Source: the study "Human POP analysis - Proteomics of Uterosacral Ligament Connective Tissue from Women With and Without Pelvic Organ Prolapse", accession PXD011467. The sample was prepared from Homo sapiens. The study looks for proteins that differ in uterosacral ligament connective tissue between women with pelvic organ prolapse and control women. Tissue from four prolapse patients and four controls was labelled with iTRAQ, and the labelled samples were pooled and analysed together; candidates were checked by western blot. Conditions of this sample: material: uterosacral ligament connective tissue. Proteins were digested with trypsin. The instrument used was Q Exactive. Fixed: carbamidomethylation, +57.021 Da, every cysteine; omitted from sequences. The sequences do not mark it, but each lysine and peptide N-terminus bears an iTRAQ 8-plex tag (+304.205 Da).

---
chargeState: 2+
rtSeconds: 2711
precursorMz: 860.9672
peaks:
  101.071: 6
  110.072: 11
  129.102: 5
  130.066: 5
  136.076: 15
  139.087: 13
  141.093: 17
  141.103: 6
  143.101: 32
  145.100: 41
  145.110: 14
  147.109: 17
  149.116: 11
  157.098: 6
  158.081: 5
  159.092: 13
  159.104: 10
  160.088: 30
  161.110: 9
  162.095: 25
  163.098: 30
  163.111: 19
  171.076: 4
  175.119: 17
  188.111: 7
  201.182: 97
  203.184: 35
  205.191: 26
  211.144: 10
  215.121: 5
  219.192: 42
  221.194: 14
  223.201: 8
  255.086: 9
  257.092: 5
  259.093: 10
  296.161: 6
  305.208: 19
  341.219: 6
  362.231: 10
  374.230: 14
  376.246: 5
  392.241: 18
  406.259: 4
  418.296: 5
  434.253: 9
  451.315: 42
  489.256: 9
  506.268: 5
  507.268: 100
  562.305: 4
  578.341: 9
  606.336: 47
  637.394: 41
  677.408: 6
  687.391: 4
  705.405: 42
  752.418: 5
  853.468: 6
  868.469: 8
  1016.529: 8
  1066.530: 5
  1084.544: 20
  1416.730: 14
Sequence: SDVVYTDWK
Match confidence: near certain
PTMs: only the fixed ones
Formula: C65[13C]14H121N17[15N]2O23
Intensity explained: 38%
Bond coverage: 8 of 8
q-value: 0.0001
Protein: Alpha-1-acid glycoprotein 1 (ORM1, P02763)
Protein positions: 171-179
Species: Homo sapiens
Precursor neutral mass: 1719.920 Da
Identified fragments: 136.076 -> Y immonium | 159.092 -> W immonium | 305.208 -> intact tag | 392.241 -> b1 | 451.315 -> y1 | 489.256 -> b2-18 | 507.268 -> b2 | 578.341 -> a3 | 606.336 -> b3 | 637.394 -> y2 | 677.408 -> a4 | 687.391 -> b4-18 | 705.405 -> b4 | 752.418 -> y3 | 853.468 -> y4 | 868.469 -> b5 | 1016.529 -> y5 | 1066.530 -> b7-18 | 1084.544 -> b7